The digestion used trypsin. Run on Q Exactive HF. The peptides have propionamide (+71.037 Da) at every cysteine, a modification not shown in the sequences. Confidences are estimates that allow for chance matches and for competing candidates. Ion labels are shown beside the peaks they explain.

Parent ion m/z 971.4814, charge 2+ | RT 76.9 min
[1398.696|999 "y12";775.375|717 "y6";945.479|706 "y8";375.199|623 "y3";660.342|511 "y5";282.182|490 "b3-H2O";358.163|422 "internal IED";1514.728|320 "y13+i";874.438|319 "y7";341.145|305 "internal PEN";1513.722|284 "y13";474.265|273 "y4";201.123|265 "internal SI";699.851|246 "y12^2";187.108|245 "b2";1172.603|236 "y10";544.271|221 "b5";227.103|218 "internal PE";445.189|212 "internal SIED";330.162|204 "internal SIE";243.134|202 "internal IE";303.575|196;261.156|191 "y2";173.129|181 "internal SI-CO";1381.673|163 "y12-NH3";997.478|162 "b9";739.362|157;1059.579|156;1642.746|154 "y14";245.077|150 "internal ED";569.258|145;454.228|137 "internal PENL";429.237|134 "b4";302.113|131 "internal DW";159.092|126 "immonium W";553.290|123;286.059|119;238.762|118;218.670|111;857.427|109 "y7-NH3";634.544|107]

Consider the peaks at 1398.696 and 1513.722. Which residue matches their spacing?
The two peaks differ by 115.026; this matches aspartate (D), residue mass 115.027.

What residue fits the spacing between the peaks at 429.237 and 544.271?
They sit 115.034 apart, and that matches aspartate (D) (residue mass 115.027).

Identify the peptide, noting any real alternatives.
* VSIEDPENLAVDWVNNK (confident, 99%)

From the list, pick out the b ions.
b2, b4, b5 and b9.

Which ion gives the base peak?
m/z 1398.696 is y12: the last 12 residues (PENLAVDWVNNK), charge 1+.

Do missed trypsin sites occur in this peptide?
Count: 0.

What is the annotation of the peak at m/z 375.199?
The peak at m/z 375.199 is y3: the last 3 residues (NNK), charge 1+.